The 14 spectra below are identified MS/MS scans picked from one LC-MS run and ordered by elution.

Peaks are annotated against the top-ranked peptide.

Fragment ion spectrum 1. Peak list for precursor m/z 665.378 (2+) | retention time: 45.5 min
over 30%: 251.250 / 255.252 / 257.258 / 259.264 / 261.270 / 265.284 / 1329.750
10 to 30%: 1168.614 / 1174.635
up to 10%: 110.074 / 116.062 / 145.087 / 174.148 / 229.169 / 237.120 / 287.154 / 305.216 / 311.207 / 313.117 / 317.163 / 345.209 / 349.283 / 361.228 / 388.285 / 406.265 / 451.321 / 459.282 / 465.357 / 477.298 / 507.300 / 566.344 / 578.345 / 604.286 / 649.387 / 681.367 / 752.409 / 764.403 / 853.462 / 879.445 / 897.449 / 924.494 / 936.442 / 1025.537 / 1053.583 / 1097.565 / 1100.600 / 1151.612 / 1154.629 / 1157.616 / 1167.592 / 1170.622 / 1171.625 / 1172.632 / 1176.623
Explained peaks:
1329.750 → parent
764.403 → b5
879.445 → b6
566.344 → y2
578.345 → b3
451.321 → y1
681.367 → y3
752.409 → y4
924.494 → y6
477.298 → b2
853.462 → y5
649.387 → b4
305.216 → intact tag
459.282 → b2-H2O
406.265 → b1
Peptide call: [+304.2071]-TATADDK[+304.2071]
Conf.: fairly high
Calculated mass: 1328.7433 Da

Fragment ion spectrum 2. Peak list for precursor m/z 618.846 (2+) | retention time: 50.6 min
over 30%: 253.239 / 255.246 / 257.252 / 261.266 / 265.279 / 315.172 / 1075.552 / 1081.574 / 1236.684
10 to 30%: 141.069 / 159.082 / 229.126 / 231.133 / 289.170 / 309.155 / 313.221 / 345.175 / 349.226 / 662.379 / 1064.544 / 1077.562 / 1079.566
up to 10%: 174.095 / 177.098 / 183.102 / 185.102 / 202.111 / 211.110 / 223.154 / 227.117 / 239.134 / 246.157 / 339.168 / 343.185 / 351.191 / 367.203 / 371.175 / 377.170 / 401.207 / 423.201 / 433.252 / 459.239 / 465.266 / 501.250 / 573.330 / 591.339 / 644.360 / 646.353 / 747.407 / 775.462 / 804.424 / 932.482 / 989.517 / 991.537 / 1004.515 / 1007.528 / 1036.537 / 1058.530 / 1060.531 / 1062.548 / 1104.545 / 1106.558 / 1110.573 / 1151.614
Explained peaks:
1236.684 → parent
315.172 → y6-NH3²⁺
662.379 → b5
229.126 → y2-NH3
591.339 → b4
775.462 → b6
573.330 → b4-H2O
246.157 → y2
747.407 → y7
991.537 → b8
804.424 → y8
646.353 → y6
644.360 → b5-H2O
Peptide call: [+304.2071]-GAGTALSEAR
Conf.: fairly high
Calculated mass: 1235.6795 Da | Protein match: Endoplasmic reticulum metallopeptidase 1 (Ermp1, A0A9J7FKD5) | Location: 58-67

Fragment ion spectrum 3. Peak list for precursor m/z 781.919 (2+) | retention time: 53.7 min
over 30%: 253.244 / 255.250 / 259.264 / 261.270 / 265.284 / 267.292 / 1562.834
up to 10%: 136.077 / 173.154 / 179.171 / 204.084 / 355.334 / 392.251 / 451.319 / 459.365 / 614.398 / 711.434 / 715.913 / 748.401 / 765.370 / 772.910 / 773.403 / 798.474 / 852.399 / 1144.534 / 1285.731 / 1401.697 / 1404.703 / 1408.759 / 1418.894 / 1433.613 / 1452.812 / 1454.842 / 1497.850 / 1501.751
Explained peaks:
1562.834 → parent
852.399 → b6
798.474 → y4
765.370 → b5
773.403 → parent-NH3²⁺
711.434 → y3
136.077 → imm. Y
451.319 → y1
772.910 → parent-H2O²⁺
Peptide call: [+304.2071]-NSGSDSPYK[+304.2071]
Conf.: fairly high
Calculated mass: 1561.8233 Da

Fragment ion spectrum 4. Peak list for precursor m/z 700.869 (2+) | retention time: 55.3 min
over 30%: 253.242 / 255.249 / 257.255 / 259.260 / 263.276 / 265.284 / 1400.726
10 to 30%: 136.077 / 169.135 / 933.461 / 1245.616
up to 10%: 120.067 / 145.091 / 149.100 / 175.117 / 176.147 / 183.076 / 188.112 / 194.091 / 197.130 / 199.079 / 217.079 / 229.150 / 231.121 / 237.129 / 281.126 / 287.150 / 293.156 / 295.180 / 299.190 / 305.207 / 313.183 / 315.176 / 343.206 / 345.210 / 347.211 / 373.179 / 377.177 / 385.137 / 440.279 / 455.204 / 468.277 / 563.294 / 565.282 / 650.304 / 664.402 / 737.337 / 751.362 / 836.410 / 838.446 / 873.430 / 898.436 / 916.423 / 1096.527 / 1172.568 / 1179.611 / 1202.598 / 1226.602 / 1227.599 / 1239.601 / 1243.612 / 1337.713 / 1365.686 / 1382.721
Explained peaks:
1400.726 → parent
933.461 → y9
136.077 → imm. Y
175.117 → y1
468.277 → b1
440.279 → a1
664.402 → b3
916.423 → y9-NH3
737.337 → y7
650.304 → y6
1227.599 → b9+i
836.410 → y8
1226.602 → b9
838.446 → b5
Peptide call: [+304.2071]-YPVSSSEATR
Conf.: fairly high
Calculated mass: 1399.7268 Da

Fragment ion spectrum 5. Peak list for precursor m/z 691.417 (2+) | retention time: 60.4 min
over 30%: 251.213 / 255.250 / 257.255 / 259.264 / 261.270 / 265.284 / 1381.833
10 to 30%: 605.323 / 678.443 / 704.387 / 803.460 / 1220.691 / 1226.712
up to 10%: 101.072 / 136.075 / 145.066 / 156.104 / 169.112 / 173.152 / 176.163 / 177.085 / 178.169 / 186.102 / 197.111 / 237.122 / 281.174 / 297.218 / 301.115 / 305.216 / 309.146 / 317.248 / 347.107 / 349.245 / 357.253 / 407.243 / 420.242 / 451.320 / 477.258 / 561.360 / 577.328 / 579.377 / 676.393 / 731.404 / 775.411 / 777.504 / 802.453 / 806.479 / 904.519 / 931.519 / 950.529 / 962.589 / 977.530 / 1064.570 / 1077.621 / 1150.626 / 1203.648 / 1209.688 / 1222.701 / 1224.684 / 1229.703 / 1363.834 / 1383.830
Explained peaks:
1381.833 → parent
605.323 → b3
704.387 → b4
678.443 → y3
803.460 → b5
579.377 → y2
931.519 → b6
420.242 → b1
777.504 → y4
451.320 → y1
962.589 → y6
577.328 → a3
676.393 → a4
477.258 → b2
101.072 → imm. Q
305.216 → intact tag
Peptide call: [+304.2071]-DGQVVQK[+304.2071]
Conf.: fairly high
Calculated mass: 1380.8222 Da

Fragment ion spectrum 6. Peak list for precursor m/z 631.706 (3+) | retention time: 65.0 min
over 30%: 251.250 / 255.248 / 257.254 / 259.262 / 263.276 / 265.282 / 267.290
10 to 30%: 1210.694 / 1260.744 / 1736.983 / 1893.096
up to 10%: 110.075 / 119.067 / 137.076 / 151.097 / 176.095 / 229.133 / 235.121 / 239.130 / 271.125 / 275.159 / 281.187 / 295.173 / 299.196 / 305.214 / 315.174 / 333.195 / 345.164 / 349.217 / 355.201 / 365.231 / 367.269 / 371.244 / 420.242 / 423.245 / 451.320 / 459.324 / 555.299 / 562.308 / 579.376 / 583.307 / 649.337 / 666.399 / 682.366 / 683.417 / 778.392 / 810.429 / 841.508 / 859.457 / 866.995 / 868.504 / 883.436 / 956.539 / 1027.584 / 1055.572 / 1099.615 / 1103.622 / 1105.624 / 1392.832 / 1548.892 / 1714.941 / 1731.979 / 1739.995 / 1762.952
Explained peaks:
1893.096 → parent
1210.694 → b5
229.133 → y2-NH3
683.417 → y6
305.214 → intact tag
562.308 → b2
778.392 → b4
666.399 → y9²⁺
1548.892 → b8
649.337 → b3
Peptide call: [+304.2071]-QESEK[+304.2071]PLQVAR
Conf.: fairly high
Calculated mass: 1892.0977 Da | Protein match: Myeloid differentiation primary response protein MyD88 (Myd88, G3HQV3) | Location: 123-133

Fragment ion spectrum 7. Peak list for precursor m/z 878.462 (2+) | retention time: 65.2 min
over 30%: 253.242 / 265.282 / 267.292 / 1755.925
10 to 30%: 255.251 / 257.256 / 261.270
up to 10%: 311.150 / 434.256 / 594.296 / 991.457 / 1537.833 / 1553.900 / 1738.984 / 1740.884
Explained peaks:
1755.925 → parent
991.457 → b6
434.256 → b1
594.296 → b2
Peptide call: [+304.2071]-EC[+57.0215]PGQDLNSK[+304.2071]
Conf.: fairly high
Calculated mass: 1754.9118 Da

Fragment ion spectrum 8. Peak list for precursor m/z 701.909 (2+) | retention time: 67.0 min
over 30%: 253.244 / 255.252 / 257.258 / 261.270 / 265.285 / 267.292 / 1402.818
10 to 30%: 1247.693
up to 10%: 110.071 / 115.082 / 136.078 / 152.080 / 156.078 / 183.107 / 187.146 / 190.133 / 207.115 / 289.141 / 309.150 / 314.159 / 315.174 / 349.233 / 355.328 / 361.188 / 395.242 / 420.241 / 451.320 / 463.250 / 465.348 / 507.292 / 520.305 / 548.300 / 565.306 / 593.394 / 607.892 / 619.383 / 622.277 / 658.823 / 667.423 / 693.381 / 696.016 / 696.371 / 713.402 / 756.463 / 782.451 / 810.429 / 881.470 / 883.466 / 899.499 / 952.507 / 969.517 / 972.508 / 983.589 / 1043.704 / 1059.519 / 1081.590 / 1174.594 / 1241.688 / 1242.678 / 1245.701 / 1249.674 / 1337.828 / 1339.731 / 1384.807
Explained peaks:
1402.818 → parent
952.507 → b6
810.429 → b4
756.463 → y4
451.320 → y1
983.589 → y6
881.470 → b5
136.078 → imm. Y
548.300 → b2
420.241 → b1
593.394 → y3
520.305 → a2
Peptide call: [+304.2071]-DQVYAAK[+304.2071]
Conf.: fairly high
Calculated mass: 1401.8113 Da

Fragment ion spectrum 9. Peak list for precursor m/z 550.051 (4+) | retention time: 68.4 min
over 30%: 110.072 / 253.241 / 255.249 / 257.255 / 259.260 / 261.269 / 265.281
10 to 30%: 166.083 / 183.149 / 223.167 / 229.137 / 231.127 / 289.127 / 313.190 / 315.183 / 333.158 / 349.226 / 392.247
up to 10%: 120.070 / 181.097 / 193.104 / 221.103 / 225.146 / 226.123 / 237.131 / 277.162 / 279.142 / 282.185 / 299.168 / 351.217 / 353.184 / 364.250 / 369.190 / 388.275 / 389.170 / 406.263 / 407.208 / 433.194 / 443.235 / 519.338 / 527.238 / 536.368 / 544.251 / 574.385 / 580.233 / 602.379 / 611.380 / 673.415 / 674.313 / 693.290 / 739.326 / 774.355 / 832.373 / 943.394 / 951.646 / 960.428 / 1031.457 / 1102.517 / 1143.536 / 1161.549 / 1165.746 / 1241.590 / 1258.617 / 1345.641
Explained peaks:
110.072 → imm. H
407.208 → y3
406.263 → b1
774.355 → y6
951.646 → b3
1165.746 → b5
527.238 → y4-NH3
Peptide call: [+304.2071]-TLK[+304.2071]VDEETEHTMR
Conf.: fairly high
Calculated mass: 2196.1706 Da

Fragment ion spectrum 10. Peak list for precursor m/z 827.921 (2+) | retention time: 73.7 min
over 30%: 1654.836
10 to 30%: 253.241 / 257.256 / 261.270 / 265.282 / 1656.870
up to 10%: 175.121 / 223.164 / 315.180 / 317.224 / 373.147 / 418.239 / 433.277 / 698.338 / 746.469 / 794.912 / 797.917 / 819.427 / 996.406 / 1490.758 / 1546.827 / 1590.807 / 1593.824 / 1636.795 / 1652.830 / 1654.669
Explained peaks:
1654.836 → parent
175.121 → y1
418.239 → y4
996.406 → y9
746.469 → b4
433.277 → b1
Peptide call: [+304.2071]-QLISC[+57.0215]SEDGSVR
Conf.: fairly high
Calculated mass: 1653.8317 Da

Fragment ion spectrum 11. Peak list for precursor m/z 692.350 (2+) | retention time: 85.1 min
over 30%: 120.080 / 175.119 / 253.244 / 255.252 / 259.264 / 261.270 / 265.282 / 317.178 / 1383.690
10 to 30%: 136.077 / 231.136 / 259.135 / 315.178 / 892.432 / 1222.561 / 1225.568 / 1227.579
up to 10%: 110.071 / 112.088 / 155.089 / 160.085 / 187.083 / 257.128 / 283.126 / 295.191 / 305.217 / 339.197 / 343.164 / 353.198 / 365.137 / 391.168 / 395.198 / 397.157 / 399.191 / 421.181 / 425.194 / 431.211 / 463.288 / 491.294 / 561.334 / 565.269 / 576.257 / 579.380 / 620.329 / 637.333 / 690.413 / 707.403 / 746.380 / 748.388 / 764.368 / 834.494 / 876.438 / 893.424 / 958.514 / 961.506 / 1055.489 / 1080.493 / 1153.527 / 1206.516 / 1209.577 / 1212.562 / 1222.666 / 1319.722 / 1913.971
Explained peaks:
1383.690 → parent
120.080 → imm. F
175.119 → y1
876.438 → b5
764.368 → y7
1209.577 → b8
748.388 → b3
343.164 → y3-H2O
893.424 → y8
463.288 → a1
565.269 → y5
620.329 → b2
491.294 → b1
Peptide call: [+304.2071]-WEQAGFADR
Conf.: fairly high
Calculated mass: 1382.6904 Da

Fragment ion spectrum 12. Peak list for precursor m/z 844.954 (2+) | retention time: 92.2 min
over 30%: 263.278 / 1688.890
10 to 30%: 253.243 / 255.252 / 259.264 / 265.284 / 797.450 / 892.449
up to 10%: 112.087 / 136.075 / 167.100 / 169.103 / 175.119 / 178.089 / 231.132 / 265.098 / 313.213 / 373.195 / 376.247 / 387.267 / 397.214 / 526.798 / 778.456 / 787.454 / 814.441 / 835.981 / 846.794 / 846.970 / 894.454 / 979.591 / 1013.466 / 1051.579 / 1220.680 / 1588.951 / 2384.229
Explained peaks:
1688.890 → parent
797.450 → y7
892.449 → b6
175.119 → y1
376.247 → b1
894.454 → y8-H2O
387.267 → y3
112.087 → imm. R-NH3
Peptide call: [+304.2071]-AALC[+57.0215]GDPSPELVR
Conf.: fairly high
Calculated mass: 1687.8888 Da | Protein match: Solute carrier family 15 member 4 (Slc15a4, A0A8C2QG53) | Location: 127-139

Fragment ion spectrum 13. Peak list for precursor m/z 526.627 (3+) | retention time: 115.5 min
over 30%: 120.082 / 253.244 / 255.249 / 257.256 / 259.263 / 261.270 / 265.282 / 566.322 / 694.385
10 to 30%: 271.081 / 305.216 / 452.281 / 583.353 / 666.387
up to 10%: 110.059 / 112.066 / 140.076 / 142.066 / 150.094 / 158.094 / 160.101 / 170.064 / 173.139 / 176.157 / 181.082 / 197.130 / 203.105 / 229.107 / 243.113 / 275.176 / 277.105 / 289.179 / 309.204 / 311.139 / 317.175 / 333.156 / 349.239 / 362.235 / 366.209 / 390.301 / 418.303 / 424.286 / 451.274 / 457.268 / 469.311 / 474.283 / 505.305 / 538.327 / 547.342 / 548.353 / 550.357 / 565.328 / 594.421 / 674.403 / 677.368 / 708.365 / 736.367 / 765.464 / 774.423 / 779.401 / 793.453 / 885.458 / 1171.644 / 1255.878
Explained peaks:
305.216 → intact tag
418.303 → b1
547.342 → b2
774.423 → y6
158.094 → y1-NH3
474.283 → y3
390.301 → a1
885.458 → y7-H2O
Peptide call: [+304.2071]-LEQETAQWLR
Conf.: fairly high
Calculated mass: 1576.8534 Da | Protein match: Phosphoglucomutase-2 (Pgm2, G3IFE7) | Location: 23-32

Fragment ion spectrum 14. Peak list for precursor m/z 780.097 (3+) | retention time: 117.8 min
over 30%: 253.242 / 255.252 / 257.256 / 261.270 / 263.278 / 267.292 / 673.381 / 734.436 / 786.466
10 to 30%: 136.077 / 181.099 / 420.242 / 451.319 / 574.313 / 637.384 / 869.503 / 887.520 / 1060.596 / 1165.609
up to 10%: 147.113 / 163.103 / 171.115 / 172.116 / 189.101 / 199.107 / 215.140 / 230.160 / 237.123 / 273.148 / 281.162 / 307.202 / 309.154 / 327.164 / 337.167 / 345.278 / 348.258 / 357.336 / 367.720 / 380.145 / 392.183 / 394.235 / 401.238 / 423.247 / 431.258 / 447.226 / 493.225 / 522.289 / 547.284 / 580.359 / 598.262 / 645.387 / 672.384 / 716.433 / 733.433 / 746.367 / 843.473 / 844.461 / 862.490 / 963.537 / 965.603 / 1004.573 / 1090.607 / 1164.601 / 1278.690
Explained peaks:
734.436 → y4
673.381 → b4
786.466 → b5
136.077 → imm. Y
574.313 → b3
1060.596 → y7
1165.609 → b8
420.242 → b1
887.520 → b6
637.384 → y3
451.319 → y1
869.503 → b6-H2O
309.154 → PTQ-H2O internal
645.387 → a4
380.145 → TYD internal
1278.690 → b9
580.359 → y2
862.490 → y5
327.164 → PTQ internal
199.107 → PT internal
493.225 → ITYD internal
716.433 → y4-H2O
367.720 → y4²⁺
215.140 → IT internal
392.183 → YDL internal
963.537 → y6
522.289 → y7-NH3²⁺
Peptide call: [+304.2071]-DPGVITYDLPTQPGEK[+304.2071]
Conf.: high
Calculated mass: 2337.2713 Da

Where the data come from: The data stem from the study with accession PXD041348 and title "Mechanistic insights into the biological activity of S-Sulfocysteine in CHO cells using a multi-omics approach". Sample origin: Cricetulus griseus. Conditions of this sample: run type: fraction series; strain: CHO-K1 GS; material: cells; extract: tryptic peptides, high pH reversed-phase fraction; fraction: fraction 2. The peptides result from digestion with trypsin. Measurements were performed with timsTOF Pro as the instrument.